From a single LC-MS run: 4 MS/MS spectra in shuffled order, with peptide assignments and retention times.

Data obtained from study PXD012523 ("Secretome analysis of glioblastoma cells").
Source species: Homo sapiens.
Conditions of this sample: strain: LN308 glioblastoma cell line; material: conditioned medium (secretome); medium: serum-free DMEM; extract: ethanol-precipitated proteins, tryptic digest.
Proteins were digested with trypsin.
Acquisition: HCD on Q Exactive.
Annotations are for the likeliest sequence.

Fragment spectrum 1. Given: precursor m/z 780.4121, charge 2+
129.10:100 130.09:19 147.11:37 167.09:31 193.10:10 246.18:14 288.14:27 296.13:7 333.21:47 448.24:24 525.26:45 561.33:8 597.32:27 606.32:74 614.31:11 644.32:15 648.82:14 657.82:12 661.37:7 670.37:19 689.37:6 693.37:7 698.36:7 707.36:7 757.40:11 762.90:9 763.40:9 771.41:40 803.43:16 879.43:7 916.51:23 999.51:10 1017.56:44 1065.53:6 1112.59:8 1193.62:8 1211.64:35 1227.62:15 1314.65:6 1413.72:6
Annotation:
147.11  y1
246.18  y2
333.21  y3
448.24  y4
561.33  y5
803.43  y7
916.51  y8
1017.56  y9
1211.64  y10
606.32  y10^2+
670.37  y11^2+
644.32  b5
757.40  b6
1112.59  b9
1227.62  b10
614.31  b10^2+
1314.65  b11
657.82  b11^2+
1413.72  b12
707.36  b12^2+
129.10  y1-H2O
130.09  y1-NH3
1193.62  y10-H2O
597.32  y10-H2O^2+
661.37  y11-H2O^2+
525.26  b4-H2O
648.82  b11-H2O^2+
698.36  b12-H2O^2+
193.10  a2
771.41  parent-H2O^2+
296.13  int(H(+57.02)T)
Shortlist:
1) GYKH(+57.02)TLNQIDSVK [0.90]
tR = 21.6 min

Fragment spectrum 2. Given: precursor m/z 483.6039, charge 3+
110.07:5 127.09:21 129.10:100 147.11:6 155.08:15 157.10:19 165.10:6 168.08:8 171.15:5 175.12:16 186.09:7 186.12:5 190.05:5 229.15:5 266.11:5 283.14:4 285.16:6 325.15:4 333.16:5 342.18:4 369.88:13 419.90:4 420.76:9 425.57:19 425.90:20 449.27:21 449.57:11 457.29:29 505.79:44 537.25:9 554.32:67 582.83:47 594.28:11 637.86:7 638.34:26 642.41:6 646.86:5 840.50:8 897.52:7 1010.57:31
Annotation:
175.12  y1
457.29  y4
229.15  y4^2+
642.41  y6
840.50  y8
420.76  y8^2+
897.52  y9
449.27  y9^2+
1010.57  y10
505.79  y10^2+
554.32  y11^2+
582.83  y12^2+
646.86  y13^2+
157.10  b2
285.16  b3
342.18  b4
638.34  y13-NH3^2+
325.15  b4-NH3
129.10  a2
127.09  int(GP-CO)
155.08  int(GP)
186.09  int(QG)
186.12  int(GK)
283.14  int(QGP)
Shortlist:
1) GVQGPP(+15.99)GPTGKPGKR [0.90]
tR = 4.2 min

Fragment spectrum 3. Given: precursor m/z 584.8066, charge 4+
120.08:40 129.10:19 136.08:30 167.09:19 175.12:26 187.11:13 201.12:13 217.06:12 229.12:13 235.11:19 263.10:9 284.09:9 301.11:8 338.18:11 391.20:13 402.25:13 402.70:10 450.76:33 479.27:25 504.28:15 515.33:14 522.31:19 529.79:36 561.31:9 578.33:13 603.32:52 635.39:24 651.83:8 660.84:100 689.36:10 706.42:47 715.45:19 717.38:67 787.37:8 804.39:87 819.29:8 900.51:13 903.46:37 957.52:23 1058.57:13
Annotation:
175.12  y1
338.18  y2
522.31  y4
635.39  y5
706.42  y6
900.51  y7
450.76  y7^2+
957.52  y8
479.27  y8^2+
1058.57  y9
529.79  y9^2+
603.32  y10^2+
660.84  y11^2+
717.38  y12^2+
391.20  b3
504.28  b4
561.31  b5
689.36  b6
804.39  b7
402.70  b7^2+
903.46  b8
651.83  y11-H2O^2+
787.37  b7-NH3
201.12  int(DL-CO)
229.12  int(DL)
235.11  int(FD-CO)
263.10  int(FD)
301.11  int(GQD)
120.08  Imm-F
136.08  Imm-Y
Shortlist:
1) KFDLGQDVIDFTGH(+57.02)ALALYR [0.90]
tR = 118.9 min

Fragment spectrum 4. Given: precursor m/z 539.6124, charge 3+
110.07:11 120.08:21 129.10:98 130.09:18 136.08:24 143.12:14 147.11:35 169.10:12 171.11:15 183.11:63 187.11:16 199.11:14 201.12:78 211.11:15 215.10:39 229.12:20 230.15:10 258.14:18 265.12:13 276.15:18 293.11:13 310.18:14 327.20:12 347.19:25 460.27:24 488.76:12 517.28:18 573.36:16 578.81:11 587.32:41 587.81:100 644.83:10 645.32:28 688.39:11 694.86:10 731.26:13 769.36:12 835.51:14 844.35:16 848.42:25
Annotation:
147.11  y1
276.15  y2
347.19  y3
460.27  y4
573.36  y5
688.39  y6
848.42  y7
488.76  y8^2+
587.81  y10^2+
645.32  y11^2+
694.86  y12^2+
229.12  b2
129.10  y1-H2O
130.09  y1-NH3
258.14  y2-H2O
578.81  y10-H2O^2+
211.11  b2-H2O
310.18  b3-H2O
201.12  a2
171.11  int(PT-CO)
187.11  int(VD-CO)
199.11  int(PT)
215.10  int(VD)
230.15  int(TK)
327.20  int(PTK)
Shortlist:
1) EVVDPTKC(+57.02)N(+0.98)LLAEK [0.99]
tR = 58.5 min